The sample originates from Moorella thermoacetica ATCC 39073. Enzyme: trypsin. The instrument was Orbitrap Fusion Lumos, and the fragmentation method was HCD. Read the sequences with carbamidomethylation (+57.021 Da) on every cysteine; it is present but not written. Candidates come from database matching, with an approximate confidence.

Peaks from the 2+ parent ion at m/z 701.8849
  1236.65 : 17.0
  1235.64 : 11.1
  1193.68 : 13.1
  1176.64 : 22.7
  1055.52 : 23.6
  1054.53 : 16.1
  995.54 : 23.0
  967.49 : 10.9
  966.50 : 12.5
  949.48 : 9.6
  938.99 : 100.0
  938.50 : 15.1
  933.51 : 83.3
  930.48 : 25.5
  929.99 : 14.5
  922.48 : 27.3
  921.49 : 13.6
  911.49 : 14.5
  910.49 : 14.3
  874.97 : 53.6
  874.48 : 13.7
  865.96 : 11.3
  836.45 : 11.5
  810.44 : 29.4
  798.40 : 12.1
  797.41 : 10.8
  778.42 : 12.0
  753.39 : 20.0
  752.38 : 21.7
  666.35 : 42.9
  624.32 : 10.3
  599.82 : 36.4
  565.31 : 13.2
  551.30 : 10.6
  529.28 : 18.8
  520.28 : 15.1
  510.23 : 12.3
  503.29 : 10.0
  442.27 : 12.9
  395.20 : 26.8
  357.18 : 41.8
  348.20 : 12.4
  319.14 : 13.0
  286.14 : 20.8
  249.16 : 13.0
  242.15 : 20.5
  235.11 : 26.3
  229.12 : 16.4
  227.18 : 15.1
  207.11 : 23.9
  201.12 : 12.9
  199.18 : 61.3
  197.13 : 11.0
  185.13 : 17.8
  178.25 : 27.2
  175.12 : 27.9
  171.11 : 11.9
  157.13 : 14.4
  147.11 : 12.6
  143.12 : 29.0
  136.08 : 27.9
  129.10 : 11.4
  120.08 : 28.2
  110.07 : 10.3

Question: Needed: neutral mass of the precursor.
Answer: Neutral mass = 2 × (m/z − 1.00728) = 1401.755 Da.

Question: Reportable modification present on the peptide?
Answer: No, none.

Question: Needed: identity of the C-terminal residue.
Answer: Residue: lysine (K).

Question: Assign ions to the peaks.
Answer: y(1) +K (147.11); y(4) +DQL (503.29); y(5) +Y (666.35); y(7) +GL (836.45); y(8) +P (933.51); b(3) +AGL (242.15); b(4) +D (357.18); y(1)-H2O (129.10); Imm-Y (136.08)

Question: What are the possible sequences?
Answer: AGLDLPGLYDQLK
Estimated confidence: 0.99
Not ruled out: none found

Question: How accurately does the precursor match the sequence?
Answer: Calculation gives m/z 701.8825, hence an error of +3.5 ppm.

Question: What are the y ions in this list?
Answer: y1, y4, y5, y7 and y8.